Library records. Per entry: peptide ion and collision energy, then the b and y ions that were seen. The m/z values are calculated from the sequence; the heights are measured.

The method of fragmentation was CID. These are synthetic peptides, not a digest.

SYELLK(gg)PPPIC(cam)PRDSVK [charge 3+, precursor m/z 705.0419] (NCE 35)
mz 251.103 intensity 2 b2
mz 333.213 intensity 1 y3
mz 380.145 intensity 4 b3
mz 431.216 intensity 1 y7 2+
mz 448.240 intensity 1 y4
mz 487.758 intensity 2 y8 2+
mz 493.229 intensity 5 b4
mz 536.284 intensity 4 y9 2+
mz 570.308 intensity 2 b9 2+
mz 584.811 intensity 6 y10 2+
mz 604.341 intensity 3 y5
mz 606.313 intensity 7 b5
mz 626.850 intensity 2 b10 2+
mz 633.337 intensity 100 y11 2+
mz 754.406 intensity 19 y12 2+
mz 755.392 intensity 10 b12 2+
mz 810.948 intensity 13 y13 2+
mz 833.443 intensity 2 b13 2+
mz 848.451 intensity 19 b6
mz 861.425 intensity 2 y7
mz 867.490 intensity 12 y14 2+
mz 890.956 intensity 2 b14 2+
mz 932.011 intensity 9 y15 2+
mz 934.472 intensity 3 b15 2+
mz 974.509 intensity 2 y8
mz 984.006 intensity 3 b16 2+
mz 1071.562 intensity 1 y9
mz 1265.667 intensity 2 y11

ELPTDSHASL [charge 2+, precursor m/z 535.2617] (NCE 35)
mz 219.134 intensity 1 y2
mz 243.134 intensity 6 b2
mz 414.198 intensity 100 y8 2+
mz 427.230 intensity 1 y4
mz 469.714 intensity 8 b9 2+
mz 470.740 intensity 1 y9 2+
mz 514.262 intensity 6 y5
mz 629.289 intensity 5 y6
mz 730.337 intensity 2 y7
mz 827.389 intensity 26 y8
mz 938.421 intensity 1 b9

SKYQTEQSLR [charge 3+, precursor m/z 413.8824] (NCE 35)
mz 175.119 intensity 4 y1
mz 216.134 intensity 22 b2
mz 252.150 intensity 8 y4 2+
mz 288.203 intensity 5 y2
mz 304.656 intensity 8 b5 2+
mz 316.672 intensity 4 y5 2+
mz 367.196 intensity 16 y6 2+
mz 369.177 intensity 61 b6 2+
mz 375.235 intensity 34 y3
mz 379.198 intensity 3 b3
mz 431.225 intensity 1 y7 2+
mz 433.206 intensity 8 b7 2+
mz 476.722 intensity 1 b8 2+
mz 503.294 intensity 100 y4
mz 507.256 intensity 8 b4
mz 512.757 intensity 55 y8 2+
mz 576.804 intensity 3 y9 2+
mz 608.304 intensity 4 b5
mz 632.336 intensity 7 y5
mz 733.384 intensity 3 y6
mz 737.346 intensity 4 b6